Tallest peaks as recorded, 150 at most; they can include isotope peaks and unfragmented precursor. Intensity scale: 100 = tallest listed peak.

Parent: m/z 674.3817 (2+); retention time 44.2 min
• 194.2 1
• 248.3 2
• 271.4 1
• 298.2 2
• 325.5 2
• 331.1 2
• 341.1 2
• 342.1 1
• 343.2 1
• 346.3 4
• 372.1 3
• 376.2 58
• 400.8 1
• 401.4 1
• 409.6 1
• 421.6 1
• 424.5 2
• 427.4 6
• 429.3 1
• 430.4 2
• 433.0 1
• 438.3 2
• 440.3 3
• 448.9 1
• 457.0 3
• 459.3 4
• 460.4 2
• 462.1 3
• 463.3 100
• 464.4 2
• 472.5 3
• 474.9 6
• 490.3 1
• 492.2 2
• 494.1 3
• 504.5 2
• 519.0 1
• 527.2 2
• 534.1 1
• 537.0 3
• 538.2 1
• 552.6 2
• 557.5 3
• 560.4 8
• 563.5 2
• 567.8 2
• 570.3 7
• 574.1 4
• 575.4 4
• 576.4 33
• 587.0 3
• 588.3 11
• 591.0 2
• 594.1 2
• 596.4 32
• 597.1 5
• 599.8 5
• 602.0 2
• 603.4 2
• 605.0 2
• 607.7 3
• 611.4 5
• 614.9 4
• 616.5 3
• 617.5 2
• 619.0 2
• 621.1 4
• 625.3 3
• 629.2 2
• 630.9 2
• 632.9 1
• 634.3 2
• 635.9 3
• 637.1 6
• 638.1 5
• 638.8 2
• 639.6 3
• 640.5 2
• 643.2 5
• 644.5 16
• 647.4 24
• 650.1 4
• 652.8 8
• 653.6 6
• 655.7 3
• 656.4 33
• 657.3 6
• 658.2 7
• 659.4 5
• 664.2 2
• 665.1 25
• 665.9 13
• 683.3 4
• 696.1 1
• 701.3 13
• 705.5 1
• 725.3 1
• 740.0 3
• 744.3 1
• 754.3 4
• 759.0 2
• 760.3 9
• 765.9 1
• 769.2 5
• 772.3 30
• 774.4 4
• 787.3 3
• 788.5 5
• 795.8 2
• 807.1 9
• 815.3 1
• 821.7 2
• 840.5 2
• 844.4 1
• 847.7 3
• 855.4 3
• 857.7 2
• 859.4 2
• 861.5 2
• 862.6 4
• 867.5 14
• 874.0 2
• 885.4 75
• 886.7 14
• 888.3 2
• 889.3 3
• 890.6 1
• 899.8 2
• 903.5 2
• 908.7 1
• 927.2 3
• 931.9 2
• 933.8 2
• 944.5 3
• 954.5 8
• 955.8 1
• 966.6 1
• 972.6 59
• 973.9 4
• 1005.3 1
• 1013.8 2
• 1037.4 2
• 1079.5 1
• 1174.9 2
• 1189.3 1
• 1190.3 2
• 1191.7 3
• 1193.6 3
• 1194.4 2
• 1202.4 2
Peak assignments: {"376.2": "y1", "463.3": "y2", "576.4": "y3", "647.4": "y4", "760.3": "y5", "588.3": "b5", "701.3": "b6", "772.3": "b7", "885.4": "b8", "972.6": "b9", "570.3": "b5-H2O", "683.3": "b6-H2O", "754.3": "b7-H2O", "867.5": "b8-H2O", "954.5": "b9-H2O", "665.1": "precursor-H2O^2+", "464.4": "y2 isotope"}
Top hit: SEEEILAISK(+229.16)
Certainty: almost certain
Modified residues: a TMT 6/10/11-plex tag on K10 | Calculated mass: 1346.7496 Da | From protein: Carboxylic ester hydrolase (Ces2g, E9PV38) | Organism: Mus musculus | Observed mass: 1346.749 Da

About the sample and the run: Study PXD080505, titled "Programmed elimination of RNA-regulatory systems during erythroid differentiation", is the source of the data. Organisms in this study: Homo sapiens and Mus musculus. Sample conditions: material: sorted blood reticulocytes; method: TMT multiplexed, SPS-MS3 with FAIMS; fraction: BPRP fraction 06. Enzyme used for proteolysis: trypsin. The fragmentation method was CID. Expect fragment mass errors of up to 0.5 m/z.